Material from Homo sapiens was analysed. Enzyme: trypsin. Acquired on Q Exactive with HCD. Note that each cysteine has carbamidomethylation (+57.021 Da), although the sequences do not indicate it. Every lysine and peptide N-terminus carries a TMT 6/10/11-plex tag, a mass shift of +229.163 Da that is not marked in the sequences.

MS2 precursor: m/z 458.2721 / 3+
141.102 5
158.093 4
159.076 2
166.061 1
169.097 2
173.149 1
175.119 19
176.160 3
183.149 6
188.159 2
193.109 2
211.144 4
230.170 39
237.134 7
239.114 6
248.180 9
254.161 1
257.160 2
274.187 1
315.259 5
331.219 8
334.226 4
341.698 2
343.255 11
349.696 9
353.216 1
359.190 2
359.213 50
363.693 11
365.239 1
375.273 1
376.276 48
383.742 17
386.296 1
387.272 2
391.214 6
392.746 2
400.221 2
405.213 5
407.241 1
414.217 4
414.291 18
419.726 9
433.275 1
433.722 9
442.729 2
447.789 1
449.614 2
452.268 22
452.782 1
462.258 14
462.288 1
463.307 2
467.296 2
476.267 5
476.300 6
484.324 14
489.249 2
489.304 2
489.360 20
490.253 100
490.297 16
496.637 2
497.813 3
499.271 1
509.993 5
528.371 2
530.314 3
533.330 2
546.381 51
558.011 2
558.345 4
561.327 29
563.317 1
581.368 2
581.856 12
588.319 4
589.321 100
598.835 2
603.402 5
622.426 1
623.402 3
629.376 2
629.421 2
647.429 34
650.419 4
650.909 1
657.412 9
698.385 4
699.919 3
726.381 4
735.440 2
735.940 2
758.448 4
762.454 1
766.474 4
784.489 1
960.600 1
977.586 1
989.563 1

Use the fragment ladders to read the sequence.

Since the precursor at m/z 458.2721 has charge 3+, its neutral mass is 1371.794 Da.

Take water plus a proton (19.018) as the start and read the y series from the C-terminus:
y1 376.276: +357.258 = K(+229.16)
y2 489.360: +113.084 = L/I
y3 546.381: +57.021 = G
y4 647.429: +101.048 = T
y5 784.489: +137.060 = H
MH+ minus the last y ion: 588.31 = a gap, not read here

b-ion series, N-terminus onward, starting at 1.007 (a proton):
b1 359.213: +358.206 = E with the terminal +229.16
b2 490.253: +131.040 = M
b3 589.321: +99.068 = V
b4 726.381: +137.060 = H

So the match is EMVHTGLK, and its mass works out to 1371.795 Da. These steps cannot tell L from I.

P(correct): 0.99
Peak annotations: int. TG 159.076 | tag ion 230.170 | int. VH 237.134 | int. HT 239.114 | a1 331.219 | b1 359.213 | b4++ 363.693 | y1 376.276 | y5-H2O++ 383.742 | y5++ 392.746 | b5-H2O++ 405.213 | b5++ 414.217 | y6-H2O++ 433.275 | b6-H2O++ 433.722 | b6++ 442.729 | prec-H2O+++ 452.268 | a2 462.258 | y2 489.360 | b2 490.253 | b7++ 499.271 | y3-H2O 528.371 | y3 546.381 | a3 561.327 | b3 589.321 | y4-H2O 629.421 | y4 647.429 | a4 698.385 | b4 726.381 | y5-H2O 766.474 | y5 784.489